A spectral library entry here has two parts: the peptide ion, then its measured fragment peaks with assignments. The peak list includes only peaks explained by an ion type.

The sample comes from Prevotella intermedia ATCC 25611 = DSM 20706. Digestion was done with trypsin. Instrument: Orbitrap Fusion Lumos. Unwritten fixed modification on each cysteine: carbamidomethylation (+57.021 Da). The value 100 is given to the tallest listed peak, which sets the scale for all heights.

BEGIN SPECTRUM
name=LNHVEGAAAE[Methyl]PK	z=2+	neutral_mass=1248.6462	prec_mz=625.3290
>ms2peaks
1. 101.107;2 "Imm-K"
2. 110.071;19 "Imm-H"
3. 129.102;14 "y1-H2O"
4. 147.112;11 "y1"
5. 209.139;10 "int HV-CO"
6. 211.107;4 "b2-NH3"
7. 226.154;16 "y2-H2O"
8. 228.134;3 "b2"
9. 237.134;12 "int HV"
10. 244.165;100 "y2"
11. 252.109;8 "int NH"
12. 337.198;3 "a3"
13. 347.182;13 "b3-H2O"
14. 348.166;16 "b3-NH3"
15. 351.177;4 "int NHV"
16. 365.193;58 "b3"
17. 369.213;11 "y3-H2O"
18. 387.224;4 "y3"
19. 436.266;6 "a4"
20. 446.252;2 "b4-H2O"
21. 447.235;5 "b4-NH3"
22. 458.261;5 "y4"
23. 464.261;15 "b4"
24. 480.218;2 "int NHVE"
25. 511.766;65 "y10++"
26. 529.297;4 "y5"
27. 560.274;5 "y11-NH3++"
28. 568.787;12 "y11++"
29. 576.277;2 "b5-NH3"
30. 593.304;7 "b5"
31. 600.334;4 "y6"
32. 616.325;4 "parent-H2O++"
33. 616.817;26 "parent-NH3++"
34. 650.323;3 "b6"
35. 657.356;20 "y7"
36. 693.366;2 "a7"
37. 704.337;3 "b7-NH3"
38. 721.361;8 "b7"
39. 764.403;2 "a8"
40. 768.387;6 "y8-H2O"
41. 775.371;4 "b8-NH3"
42. 786.398;62 "y8"
43. 792.398;14 "b8"
44. 835.443;3 "a9"
45. 846.410;7 "b9-NH3"
46. 863.435;23 "b9"
47. 885.466;44 "y9"
48. 978.504;3 "a10"
49. 988.482;2 "b10-H2O"
50. 989.469;7 "b10-NH3"
51. 1006.493;19 "b10"
52. 1022.525;10 "y10"
END SPECTRUM
Probability: 90%